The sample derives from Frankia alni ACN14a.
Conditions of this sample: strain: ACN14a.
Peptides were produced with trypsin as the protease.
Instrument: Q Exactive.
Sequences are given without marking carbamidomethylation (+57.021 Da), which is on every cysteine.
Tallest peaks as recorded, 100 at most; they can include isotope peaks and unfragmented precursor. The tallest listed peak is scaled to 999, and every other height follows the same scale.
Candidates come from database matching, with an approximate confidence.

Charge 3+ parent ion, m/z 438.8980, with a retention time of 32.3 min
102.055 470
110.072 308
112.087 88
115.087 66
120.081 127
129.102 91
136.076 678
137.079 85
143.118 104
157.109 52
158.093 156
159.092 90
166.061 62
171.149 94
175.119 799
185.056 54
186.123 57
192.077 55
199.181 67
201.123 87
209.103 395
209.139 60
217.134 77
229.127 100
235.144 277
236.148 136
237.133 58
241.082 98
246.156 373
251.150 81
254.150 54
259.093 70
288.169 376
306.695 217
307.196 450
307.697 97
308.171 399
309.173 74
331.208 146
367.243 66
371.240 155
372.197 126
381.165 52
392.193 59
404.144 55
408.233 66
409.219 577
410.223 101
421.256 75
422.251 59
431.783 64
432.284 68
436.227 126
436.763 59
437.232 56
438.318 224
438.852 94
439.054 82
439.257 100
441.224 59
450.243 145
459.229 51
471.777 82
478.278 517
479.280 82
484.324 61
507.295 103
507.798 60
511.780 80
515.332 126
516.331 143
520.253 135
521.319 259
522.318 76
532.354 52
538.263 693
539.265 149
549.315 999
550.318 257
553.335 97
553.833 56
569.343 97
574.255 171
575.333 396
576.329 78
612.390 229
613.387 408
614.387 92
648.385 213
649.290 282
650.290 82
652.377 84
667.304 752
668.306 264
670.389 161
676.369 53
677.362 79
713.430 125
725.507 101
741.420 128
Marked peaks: 175.119 [y1] | 246.156 [y2] | 409.219 [y3] | 538.263 [y4] | 667.304 [y5] | 209.103 [b2] | 308.171 [b3] | 421.256 [b4] | 478.278 [b5] | 549.315 [b6] | 648.385 [b7] | 157.109 [y1-H2O] | 158.093 [y1-NH3] | 229.127 [y2-NH3] | 392.193 [y3-NH3] | 520.253 [y4-H2O] | 649.290 [y5-H2O] | 521.319 [a6] | 209.139 [int(HV-CO)] | 237.133 [int(HV)] | 241.082 [int(EE-H2O)] | 259.093 [int(EE)] | 102.055 [immonium E] | 110.072 [immonium H] | 112.087 [immonium R-NH3] | 136.076 [immonium Y] | 137.079 [immonium Y M+1] | 309.173 [b3 M+1] | 410.223 [y3 M+1] | 479.280 [b5 M+1] | 522.318 [a6 M+1] | 539.265 [y4 M+1] | 550.318 [b6 M+1] | 650.290 [y5-H2O M+1] | 668.306 [y5 M+1]
Sequences that fit:
#1 AHVLGAVEEYAR (prob. 99%)
Calculated monoisotopic mass: 1313.6728 Da
Precursor error: -0.5 ppm
Explained intensity: 56%
Backbone bonds with an ion: 10 of 11
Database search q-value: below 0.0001
From protein: Hydrolase (FRAAL6032, Q0RD18)
Protein's organism: Frankia alni
Observed mass: 1313.672 Da